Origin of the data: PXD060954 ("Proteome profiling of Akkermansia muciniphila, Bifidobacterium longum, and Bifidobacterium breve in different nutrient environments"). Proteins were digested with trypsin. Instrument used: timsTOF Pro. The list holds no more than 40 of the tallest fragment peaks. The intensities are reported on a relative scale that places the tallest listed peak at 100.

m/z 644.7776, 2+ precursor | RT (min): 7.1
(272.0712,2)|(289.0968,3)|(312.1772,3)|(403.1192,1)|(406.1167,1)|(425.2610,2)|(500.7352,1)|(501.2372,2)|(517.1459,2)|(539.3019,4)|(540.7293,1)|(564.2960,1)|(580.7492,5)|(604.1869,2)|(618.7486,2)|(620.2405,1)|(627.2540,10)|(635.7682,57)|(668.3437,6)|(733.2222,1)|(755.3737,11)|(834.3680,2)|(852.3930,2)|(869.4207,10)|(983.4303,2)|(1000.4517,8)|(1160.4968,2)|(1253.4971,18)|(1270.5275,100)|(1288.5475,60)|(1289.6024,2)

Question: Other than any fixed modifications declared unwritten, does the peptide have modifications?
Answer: Yes. To report: carbamidomethylation on C2.

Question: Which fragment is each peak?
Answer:
- parent, 1288.5475
- parent-H2O^2, 635.7682
- y6, 755.3737
- y7, 869.4207
- y8, 1000.4517
- y5, 668.3437
- y9^2, 580.7492
- y4, 539.3019
- y2, 312.1772
- b2, 289.0968
- b2-NH3, 272.0712
- y3, 425.2610
- b4-NH3, 517.1459
- b5-NH3, 604.1869
- y8-NH3, 983.4303
- y7-NH3, 852.3930
- y9, 1160.4968
- b6-NH3, 733.2222
- y8^2, 500.7352

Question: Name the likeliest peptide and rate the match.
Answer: QC(+57.02)MNSENLHR
ID confidence: confident

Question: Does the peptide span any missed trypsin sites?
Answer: No missed cleavages.

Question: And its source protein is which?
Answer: Metal-sensitive transcriptional repressor (Amuc_1838, B2UN44), residues 3 to 12.

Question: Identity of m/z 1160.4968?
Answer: mz=1160.4968; ion=y9; description=the last 9 residues (CMNSENLHR), charge 1+